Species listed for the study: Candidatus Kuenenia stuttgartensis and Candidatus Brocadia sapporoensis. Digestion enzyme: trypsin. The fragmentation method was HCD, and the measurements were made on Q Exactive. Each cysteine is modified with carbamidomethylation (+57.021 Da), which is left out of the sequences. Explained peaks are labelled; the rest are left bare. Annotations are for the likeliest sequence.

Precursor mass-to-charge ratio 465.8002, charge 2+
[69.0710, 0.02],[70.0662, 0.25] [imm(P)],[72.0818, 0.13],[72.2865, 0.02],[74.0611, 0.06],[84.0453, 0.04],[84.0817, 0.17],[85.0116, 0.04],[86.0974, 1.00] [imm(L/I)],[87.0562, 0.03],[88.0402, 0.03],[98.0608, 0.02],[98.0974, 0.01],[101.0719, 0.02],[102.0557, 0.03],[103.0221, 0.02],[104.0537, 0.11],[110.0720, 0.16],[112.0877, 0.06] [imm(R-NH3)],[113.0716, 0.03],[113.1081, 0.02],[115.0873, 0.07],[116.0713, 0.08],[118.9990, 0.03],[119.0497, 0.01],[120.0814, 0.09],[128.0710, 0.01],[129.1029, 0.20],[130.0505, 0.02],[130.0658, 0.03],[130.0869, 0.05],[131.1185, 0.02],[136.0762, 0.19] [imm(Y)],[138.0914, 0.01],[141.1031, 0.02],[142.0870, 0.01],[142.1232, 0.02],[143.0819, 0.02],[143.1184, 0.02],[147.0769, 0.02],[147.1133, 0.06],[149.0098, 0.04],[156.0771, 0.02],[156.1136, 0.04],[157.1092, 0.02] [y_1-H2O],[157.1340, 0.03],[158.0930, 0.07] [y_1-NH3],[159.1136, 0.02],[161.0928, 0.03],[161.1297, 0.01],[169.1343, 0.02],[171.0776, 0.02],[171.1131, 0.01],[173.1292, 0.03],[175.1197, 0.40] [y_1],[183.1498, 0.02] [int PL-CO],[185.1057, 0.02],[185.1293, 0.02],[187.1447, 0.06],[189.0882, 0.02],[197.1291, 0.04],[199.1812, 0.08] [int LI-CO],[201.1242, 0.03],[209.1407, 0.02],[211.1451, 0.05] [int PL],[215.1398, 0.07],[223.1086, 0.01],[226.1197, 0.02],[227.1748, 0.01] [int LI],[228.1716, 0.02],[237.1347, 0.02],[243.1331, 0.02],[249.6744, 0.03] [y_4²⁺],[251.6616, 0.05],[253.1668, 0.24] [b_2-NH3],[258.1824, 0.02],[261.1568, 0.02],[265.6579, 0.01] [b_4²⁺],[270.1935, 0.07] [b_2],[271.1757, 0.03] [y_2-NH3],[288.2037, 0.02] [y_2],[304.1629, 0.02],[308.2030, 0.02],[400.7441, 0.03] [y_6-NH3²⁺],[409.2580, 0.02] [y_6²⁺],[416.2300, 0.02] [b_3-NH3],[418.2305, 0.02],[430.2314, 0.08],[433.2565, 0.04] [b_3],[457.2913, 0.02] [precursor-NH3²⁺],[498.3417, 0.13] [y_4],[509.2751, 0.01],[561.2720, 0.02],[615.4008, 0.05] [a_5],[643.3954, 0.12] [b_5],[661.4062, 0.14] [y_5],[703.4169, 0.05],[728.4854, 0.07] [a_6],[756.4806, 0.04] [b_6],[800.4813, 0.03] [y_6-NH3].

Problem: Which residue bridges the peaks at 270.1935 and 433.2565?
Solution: The step is 163.0630; tyrosine (Y) has residue mass 163.0633 and matches it.

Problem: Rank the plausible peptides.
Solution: LRYPLIR
Confidence: firm
Runners-up: none close

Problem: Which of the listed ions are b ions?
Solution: b2, b3, b4, b5 and b6.

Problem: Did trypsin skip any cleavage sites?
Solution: 1 found, after R2.